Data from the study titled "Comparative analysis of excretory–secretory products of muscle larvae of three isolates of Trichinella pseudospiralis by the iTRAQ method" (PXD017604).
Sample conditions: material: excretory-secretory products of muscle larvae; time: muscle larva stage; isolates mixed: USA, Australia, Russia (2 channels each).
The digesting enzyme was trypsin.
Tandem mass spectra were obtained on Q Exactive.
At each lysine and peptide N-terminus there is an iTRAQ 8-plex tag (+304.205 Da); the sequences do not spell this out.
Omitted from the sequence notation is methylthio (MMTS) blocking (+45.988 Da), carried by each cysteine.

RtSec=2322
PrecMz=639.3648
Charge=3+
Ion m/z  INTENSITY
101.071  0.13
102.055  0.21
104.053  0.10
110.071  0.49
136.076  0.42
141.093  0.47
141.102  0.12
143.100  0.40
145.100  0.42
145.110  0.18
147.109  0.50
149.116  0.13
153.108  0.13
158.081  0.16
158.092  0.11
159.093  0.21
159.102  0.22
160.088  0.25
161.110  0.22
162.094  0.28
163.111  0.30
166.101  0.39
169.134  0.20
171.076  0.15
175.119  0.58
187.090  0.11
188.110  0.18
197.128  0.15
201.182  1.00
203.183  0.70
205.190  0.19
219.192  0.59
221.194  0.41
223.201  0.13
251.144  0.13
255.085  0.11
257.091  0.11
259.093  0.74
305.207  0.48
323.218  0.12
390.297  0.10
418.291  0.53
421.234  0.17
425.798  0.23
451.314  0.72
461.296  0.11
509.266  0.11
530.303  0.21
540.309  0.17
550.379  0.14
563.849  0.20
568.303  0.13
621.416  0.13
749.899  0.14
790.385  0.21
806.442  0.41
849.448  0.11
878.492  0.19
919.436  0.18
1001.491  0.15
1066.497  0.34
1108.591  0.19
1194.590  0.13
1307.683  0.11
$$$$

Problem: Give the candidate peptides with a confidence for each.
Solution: IKFEMEQNLR
Certainty: firm

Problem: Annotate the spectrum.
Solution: 101.07 Imm-Q; 102.06 Imm-E; 104.05 Imm-M; 158.09 y1-NH3; 175.12 y1; 390.30 a1; 418.29 b1; 425.80 b2 2+; 530.30 y4; 563.85 b4 2+; 749.90 y9 2+; 790.39 y6; 806.44 b8-NH3 2+; 919.44 y7; 1066.50 y8

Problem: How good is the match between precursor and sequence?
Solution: The m/z calculates to 639.3676, so the error is -4.4 ppm.

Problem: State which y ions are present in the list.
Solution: y1, y4, y6, y7, y8 and y9.

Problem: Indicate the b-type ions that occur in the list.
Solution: b1, b2 and b4.

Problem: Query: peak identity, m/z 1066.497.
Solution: The ion at m/z 1066.497 is y8, corresponding to the last 8 residues (FEMEQNLR), charge 1+.